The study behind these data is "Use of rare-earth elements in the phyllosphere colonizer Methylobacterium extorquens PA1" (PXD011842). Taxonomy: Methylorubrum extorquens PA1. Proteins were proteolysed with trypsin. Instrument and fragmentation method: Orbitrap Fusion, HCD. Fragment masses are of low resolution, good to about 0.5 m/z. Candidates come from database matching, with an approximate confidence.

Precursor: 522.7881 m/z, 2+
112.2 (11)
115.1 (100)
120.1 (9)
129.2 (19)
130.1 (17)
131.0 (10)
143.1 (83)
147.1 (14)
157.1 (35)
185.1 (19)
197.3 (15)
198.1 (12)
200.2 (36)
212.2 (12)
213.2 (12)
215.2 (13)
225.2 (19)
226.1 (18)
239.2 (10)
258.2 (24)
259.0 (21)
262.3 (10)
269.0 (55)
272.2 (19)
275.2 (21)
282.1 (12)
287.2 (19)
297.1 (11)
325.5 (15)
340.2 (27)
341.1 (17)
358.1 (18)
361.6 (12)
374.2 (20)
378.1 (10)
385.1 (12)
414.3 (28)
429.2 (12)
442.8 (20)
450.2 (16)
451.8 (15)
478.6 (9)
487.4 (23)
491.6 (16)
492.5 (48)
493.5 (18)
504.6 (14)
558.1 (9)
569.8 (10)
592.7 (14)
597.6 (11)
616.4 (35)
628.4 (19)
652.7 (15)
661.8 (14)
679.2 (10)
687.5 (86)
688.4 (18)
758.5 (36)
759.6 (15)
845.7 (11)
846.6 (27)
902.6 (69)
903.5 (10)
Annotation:
- 147.1: y1+ +K
- 275.2: y2+ +Q
- 374.2: y3+ +V
- 487.4: y4+ +L
- 616.4: y5+ +E
- 687.5: y6+ +A
- 758.5: y7+ +A
- 902.6: y9+ +GS
- 451.8: y9++
- 143.1: b1+ +[+43.0058]-V
- 200.2: b2+ +G
- 287.2: b3+ +S
- 358.1: b4+ +A
- 429.2: b5+ +A
- 258.2: y2-NH3+
- 340.2: b4-H2O+
- 115.1: a1+
- 688.4: y6+ 13C
- 759.6: y7+ 13C
- 903.5: y9+ 13C
Match: [+43.0058]-VGSAAELVQK [fairly confident, 90%]
Modifications: carbamylation on the N-terminus; Monoisotopic mass: 1043.5611 Da; Mass error: +0.5 ppm; Residues whose order the peaks leave open: none